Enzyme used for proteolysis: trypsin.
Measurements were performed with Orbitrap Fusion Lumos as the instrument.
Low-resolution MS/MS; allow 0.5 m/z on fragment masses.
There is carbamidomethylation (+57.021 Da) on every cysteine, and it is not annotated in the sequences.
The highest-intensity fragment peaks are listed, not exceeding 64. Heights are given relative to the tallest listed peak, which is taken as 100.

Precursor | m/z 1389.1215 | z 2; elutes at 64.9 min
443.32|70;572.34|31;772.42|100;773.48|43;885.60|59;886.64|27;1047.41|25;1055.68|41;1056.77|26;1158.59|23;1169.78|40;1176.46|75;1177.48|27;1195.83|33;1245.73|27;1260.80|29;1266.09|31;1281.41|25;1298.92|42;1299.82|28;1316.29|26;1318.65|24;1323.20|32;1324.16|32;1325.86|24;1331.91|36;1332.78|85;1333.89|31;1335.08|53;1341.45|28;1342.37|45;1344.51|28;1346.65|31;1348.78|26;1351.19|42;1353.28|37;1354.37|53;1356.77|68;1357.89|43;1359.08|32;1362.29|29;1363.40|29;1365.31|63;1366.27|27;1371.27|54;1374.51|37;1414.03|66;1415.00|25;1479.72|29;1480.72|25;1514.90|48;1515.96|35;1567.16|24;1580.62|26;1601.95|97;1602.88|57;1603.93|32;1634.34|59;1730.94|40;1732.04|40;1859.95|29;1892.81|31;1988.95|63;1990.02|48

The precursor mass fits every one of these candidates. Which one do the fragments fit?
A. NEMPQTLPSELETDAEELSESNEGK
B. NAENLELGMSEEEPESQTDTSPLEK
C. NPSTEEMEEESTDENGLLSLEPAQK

NPSTEEMEEESTDENGLLSLEPAQK, labeled C.

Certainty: confident, 99%
Assignments:
y4	443.32
y5	572.34
y7	772.42
y8	885.60
y10	1055.68
y11	1169.78
y12	1298.92
y13	1414.03
y14	1514.90
y15	1601.95
y16	1730.94
y17	1859.95
y18	1988.95
b9	1047.41
b10	1176.46
b13	1479.72
b17	1892.81
b10-H2O	1158.59
b11-H2O	1245.73
a14	1580.62
y7 isotope	773.48
y8 isotope	886.64
y10 isotope	1056.77
b10 isotope	1177.48
y12 isotope	1299.82
y13 isotope	1415.00
b13 isotope	1480.72
y14 isotope	1515.96
y15 isotope	1602.88
y16 isotope	1732.04
y18 isotope	1990.02